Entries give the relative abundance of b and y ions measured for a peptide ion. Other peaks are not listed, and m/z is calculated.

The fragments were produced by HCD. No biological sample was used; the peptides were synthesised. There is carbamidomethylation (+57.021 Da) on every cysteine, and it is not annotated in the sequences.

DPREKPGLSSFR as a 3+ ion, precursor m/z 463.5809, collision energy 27
[763.410, 145] (y7)
[666.357, 372] (y6)
[637.354, 10] (y11++)
[626.326, 33] (b5)
[609.336, 197] (y5)
[607.812, 12] (b11++)
[588.828, 25] (y10++)
[510.777, 36] (y9++)
[496.251, 999] (y4)
[490.762, 9] (b9++)
[447.246, 52] (b8++)
[446.256, 42] (y8++)
[409.219, 218] (y3)
[382.208, 781] (y7++)
[369.188, 10] (b3)
[362.193, 30] (b6++)
[322.187, 46] (y2)
[313.666, 28] (b5++)
[248.629, 20] (y4++)
[175.119, 109] (y1)

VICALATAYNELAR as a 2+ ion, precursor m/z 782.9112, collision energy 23
[1352.663, 214] (y12)
[1192.632, 279] (y11)
[1121.595, 380] (y10)
[1008.511, 999] (y9)
[937.474, 909] (y8)
[836.426, 421] (y7)
[800.433, 110] (b8)
[765.389, 584] (y6)
[729.396, 90] (b7)
[676.835, 438] (y12++)
[628.349, 281] (b6)
[602.326, 110] (y5)
[557.312, 368] (b5)
[444.228, 509] (b4)
[373.190, 220] (b3)
[246.156, 125] (y2)
[213.160, 107] (b2)

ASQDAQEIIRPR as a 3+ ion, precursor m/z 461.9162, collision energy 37
[783.484, 106] (y6)
[656.852, 124] (y11++)
[654.441, 71] (y5)
[613.336, 264] (y10++)
[605.315, 225] (b11++)
[549.307, 686] (y9++)
[491.793, 740] (y8++)
[456.275, 200] (y7++)
[392.245, 89] (y6++)
[327.724, 208] (y5++)
[272.172, 240] (y2)
[271.182, 50] (y4++)
[175.119, 999] (y1)
[159.076, 155] (b2)

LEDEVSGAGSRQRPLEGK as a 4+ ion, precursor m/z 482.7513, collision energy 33
[843.432, 41] (y16++)
[798.410, 14] (b15++)
[785.918, 74] (y15++)
[741.868, 46] (b14++)
[721.397, 534] (y14++)
[671.863, 999] (y13++)
[628.347, 249] (y12++)
[605.638, 14] (y17+++)
[599.836, 35] (y11++)
[564.318, 53] (y10++)
[562.624, 83] (y16+++)
[543.314, 17] (y5)
[524.281, 33] (y15+++)
[481.267, 99] (y14+++)
[448.244, 103] (y13+++)
[419.234, 16] (y12+++)
[358.161, 34] (b3)
[243.134, 147] (b2)
[204.134, 87] (y2)
[147.113, 46] (y1)

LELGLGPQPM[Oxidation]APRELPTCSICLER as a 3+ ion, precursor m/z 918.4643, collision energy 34
[1377.650, 61] (y11)
[1256.130, 63] (y22++)
[1248.608, 101] (y10)
[1225.616, 96] (b22++)
[1199.587, 200] (y21++)
[1171.077, 67] (y20++)
[1169.074, 192] (b21++)
[1135.523, 319] (y9)
[1114.535, 586] (y19++)
[1086.024, 340] (y18++)
[1038.471, 105] (y8)
[1037.498, 137] (y17++)
[1032.516, 27] (b19++)
[973.468, 730] (y16++)
[937.423, 68] (y7)
[924.942, 57] (y15++)
[851.424, 185] (y14++)
[815.906, 283] (y13++)
[777.392, 64] (y6)
[690.360, 52] (y5)
[577.276, 51] (y4)
[568.265, 44] (y9++)
[526.324, 41] (b5)
[469.215, 23] (y7++)
[413.239, 257] (b4)
[356.218, 60] (b3)
[304.162, 33] (y2)
[243.134, 999] (b2)
[175.119, 401] (y1)

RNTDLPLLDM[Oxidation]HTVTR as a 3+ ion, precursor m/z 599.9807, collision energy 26
[1185.593, 6] (b10)
[1101.572, 2] (y9)
[1038.558, 27] (b9)
[988.488, 17] (y8)
[923.531, 12] (b8)
[875.404, 28] (y7)
[812.412, 9] (b14++)
[810.447, 40] (b7)
[760.377, 8] (y6)
[712.354, 6] (b12++)
[697.363, 1] (b6)
[661.830, 8] (b11++)
[656.358, 15] (y11++)
[613.342, 22] (y5)
[600.310, 999] (b5)
[599.816, 42] (y10++)
[551.290, 2] (y9++)
[494.748, 14] (y8++)
[487.226, 27] (b4)
[476.283, 23] (y4)
[462.269, 5] (b8++)
[438.206, 14] (y7++)
[405.727, 4] (b7++)
[380.692, 31] (y6++)
[375.235, 9] (y3)
[349.185, 28] (b6++)
[307.174, 9] (y5++)
[300.659, 2] (b5++)
[276.167, 7] (y2)
[175.119, 7] (y1)

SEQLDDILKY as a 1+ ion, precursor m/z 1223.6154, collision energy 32
[1042.542, 15] (b9)
[1007.541, 28] (y8)
[914.447, 71] (b8)
[879.482, 46] (y7)
[801.362, 389] (b7)
[766.398, 64] (y6)
[688.278, 943] (b6)
[651.371, 113] (y5)
[573.251, 274] (b5)
[536.344, 98] (y4)
[458.225, 427] (b4)
[423.260, 151] (y3)
[345.140, 999] (b3)
[310.176, 365] (y2)
[217.082, 256] (b2)

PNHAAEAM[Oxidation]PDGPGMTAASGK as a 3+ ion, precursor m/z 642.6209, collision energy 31
[1088.504, 945] (y12)
[991.451, 221] (y11)
[876.424, 678] (y10)
[838.351, 698] (b8)
[819.403, 399] (y9)
[722.350, 262] (y8)
[691.316, 784] (b7)
[665.329, 126] (y7)
[620.279, 260] (b6)
[544.756, 999] (y12++)
[534.288, 279] (y6)
[491.236, 161] (b5)
[433.241, 101] (y5)
[419.679, 531] (b8++)
[410.205, 285] (y9++)
[362.203, 116] (y4)
[349.162, 99] (b3)
[346.162, 551] (b7++)
[310.643, 105] (b6++)
[291.166, 162] (y3)
[246.122, 60] (b5++)
[212.103, 82] (b2)
[204.134, 74] (y2)
[147.113, 139] (y1)

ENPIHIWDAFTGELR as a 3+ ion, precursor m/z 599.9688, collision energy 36
[1344.670, 66] (y11)
[1207.611, 168] (y10)
[1094.526, 430] (y9)
[1076.516, 139] (b9)
[1005.479, 54] (b8)
[908.447, 219] (y8)
[890.452, 64] (b7)
[793.420, 324] (y7)
[722.383, 344] (y6)
[704.373, 135] (b6)
[672.838, 47] (y11++)
[591.289, 94] (b5)
[575.315, 999] (y5)
[474.267, 704] (y4)
[417.246, 72] (y3)
[288.203, 541] (y2)
[244.093, 161] (b2)
[175.119, 291] (y1)

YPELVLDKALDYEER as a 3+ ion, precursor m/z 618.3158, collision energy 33
[1463.774, 19] (y12)
[1350.690, 65] (y11)
[1257.672, 9] (b11)
[1251.622, 273] (y10)
[1138.537, 319] (y9)
[1029.562, 28] (b9)
[1023.511, 251] (y8)
[958.524, 18] (b8)
[895.416, 880] (y7)
[845.438, 482] (y14++)
[830.429, 75] (b7)
[824.378, 892] (y6)
[796.912, 556] (y13++)
[732.391, 647] (y12++)
[715.403, 49] (b6)
[711.294, 999] (y5)
[675.849, 484] (y11++)
[629.340, 19] (b11++)
[626.314, 470] (y10++)
[602.318, 108] (b5)
[596.267, 922] (y4)
[569.772, 210] (y9++)
[515.284, 39] (b9++)
[512.259, 268] (y8++)
[503.250, 119] (b4)
[433.204, 161] (y3)
[412.693, 15] (y6++)
[390.166, 256] (b3)
[304.162, 467] (y2)
[298.637, 15] (y4++)
[261.123, 328] (b2)
[175.119, 268] (y1)

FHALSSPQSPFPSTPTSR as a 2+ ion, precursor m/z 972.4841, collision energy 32
[1659.834, 312] (y16)
[1588.797, 225] (y15)
[1484.717, 44] (b14)
[1475.713, 486] (y14)
[1388.680, 359] (y13)
[1301.648, 999] (y12)
[1204.596, 52] (y11)
[1199.584, 101] (b11)
[1076.537, 209] (y10)
[989.505, 403] (y9)
[955.463, 109] (b9)
[898.950, 133] (y17++)
[892.452, 48] (y8)
[868.431, 51] (b8)
[830.420, 17] (y16++)
[745.384, 306] (y7)
[651.328, 56] (y12++)
[648.331, 18] (y6)
[643.320, 219] (b6)
[561.299, 38] (y5)
[556.288, 141] (b5)
[478.235, 11] (b9++)
[469.256, 272] (b4)
[460.251, 232] (y4)
[356.172, 799] (b3)
[285.135, 838] (b2)
[262.151, 19] (y2)
[175.119, 39] (y1)

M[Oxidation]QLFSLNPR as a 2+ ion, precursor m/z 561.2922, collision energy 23
[974.542, 49] (y8)
[850.413, 79] (b7)
[846.483, 730] (y7)
[736.370, 43] (b6)
[733.399, 999] (y6)
[623.286, 38] (b5)
[586.331, 478] (y5)
[536.254, 158] (b4)
[499.299, 125] (y4)
[389.185, 598] (b3)
[386.215, 173] (y3)
[276.101, 607] (b2)
[272.172, 238] (y2)
[175.119, 7] (y1)